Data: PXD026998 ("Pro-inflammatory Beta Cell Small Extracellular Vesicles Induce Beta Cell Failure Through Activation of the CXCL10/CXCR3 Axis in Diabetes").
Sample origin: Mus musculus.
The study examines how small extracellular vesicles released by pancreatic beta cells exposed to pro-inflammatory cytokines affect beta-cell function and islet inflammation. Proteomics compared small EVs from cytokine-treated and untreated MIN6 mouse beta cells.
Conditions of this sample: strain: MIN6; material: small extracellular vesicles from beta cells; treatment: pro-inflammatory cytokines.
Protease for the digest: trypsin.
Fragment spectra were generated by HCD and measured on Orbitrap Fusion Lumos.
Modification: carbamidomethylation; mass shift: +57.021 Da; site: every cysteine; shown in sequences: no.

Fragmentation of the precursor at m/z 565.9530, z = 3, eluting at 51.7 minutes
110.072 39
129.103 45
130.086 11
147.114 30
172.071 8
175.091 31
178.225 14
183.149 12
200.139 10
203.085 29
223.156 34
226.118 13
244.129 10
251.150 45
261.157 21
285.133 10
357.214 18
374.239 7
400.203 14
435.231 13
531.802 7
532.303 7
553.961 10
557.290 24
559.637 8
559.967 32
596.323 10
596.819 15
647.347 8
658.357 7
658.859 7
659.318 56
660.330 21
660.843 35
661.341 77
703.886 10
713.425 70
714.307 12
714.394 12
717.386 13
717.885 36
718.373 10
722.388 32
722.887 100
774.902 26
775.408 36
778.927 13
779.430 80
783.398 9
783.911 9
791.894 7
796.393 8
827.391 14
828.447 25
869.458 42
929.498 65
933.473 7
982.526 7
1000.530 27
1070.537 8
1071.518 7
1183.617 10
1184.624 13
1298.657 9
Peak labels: {"659.32": "y5", "129.10": "y1-H2O", "869.46": "y7", "110.07": "H immonium", "147.11": "y1", "827.39": "b8", "435.23": "y7++", "714.31": "b7", "130.09": "y1-NH3", "172.07": "b2", "982.53": "y8"}
Best match: NGGPNHHLPLPDNWK
Probability: 90%
Close rivals: none
Modified residues: none
Elemental formula: C76H110N24O21
Calculated monoisotopic mass: 1694.8277 Da
Precursor error: +5.6 ppm
Cleavages seen: 5 of 14
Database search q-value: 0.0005
From protein: Carboxypeptidase N catalytic chain (Cpn1, Q9JJN5)
Protein positions: 176-190
Species: Mus musculus
Measured neutral mass: 1694.837 Da
Order taken from the database: N1-G2, G3-H7, P9-L10, P11-W14